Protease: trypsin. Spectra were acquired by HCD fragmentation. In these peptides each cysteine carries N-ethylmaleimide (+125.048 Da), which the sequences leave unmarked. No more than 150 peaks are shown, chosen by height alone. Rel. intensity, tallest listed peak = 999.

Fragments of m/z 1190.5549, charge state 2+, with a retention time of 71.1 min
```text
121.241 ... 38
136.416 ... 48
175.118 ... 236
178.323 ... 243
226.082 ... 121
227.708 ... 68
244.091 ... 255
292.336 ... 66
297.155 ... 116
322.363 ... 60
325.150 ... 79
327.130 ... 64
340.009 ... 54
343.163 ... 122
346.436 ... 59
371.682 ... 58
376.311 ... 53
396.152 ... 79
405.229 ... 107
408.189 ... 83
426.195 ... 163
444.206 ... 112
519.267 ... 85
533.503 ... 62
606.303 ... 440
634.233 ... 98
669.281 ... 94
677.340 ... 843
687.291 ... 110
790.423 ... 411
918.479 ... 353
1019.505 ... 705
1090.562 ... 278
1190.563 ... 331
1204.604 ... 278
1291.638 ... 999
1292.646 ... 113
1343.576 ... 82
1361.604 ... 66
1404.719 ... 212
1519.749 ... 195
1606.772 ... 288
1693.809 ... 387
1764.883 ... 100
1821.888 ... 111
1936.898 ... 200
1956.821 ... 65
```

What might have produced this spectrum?
ENVTDGASSDISNATQIASNMVR
Confidence: confident
Other candidates: none

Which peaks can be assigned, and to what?
1291.638 y12; 677.340 y6; 606.303 y5; 790.423 y7; 1693.809 y16; 918.479 y8; 1606.772 y15; 1090.562 y10; 1204.604 y11; 244.091 b2; 175.118 y1; 1404.719 y13; 1936.898 y19; 1519.749 y14; 426.195 b4-H2O; 343.163 b3; 226.082 b2-H2O; 1292.646 y12 M+1; 444.206 b4; 1821.888 y18; 687.291 b7; 405.229 y3; 669.281 b7-H2O; 519.267 y4; 1343.576 b14-H2O; 325.150 b3-H2O

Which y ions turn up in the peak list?
y1, y3, y4, y5, y6, y7, y8, y10, y11, y12, y13, y14, y15, y16, y18 and y19.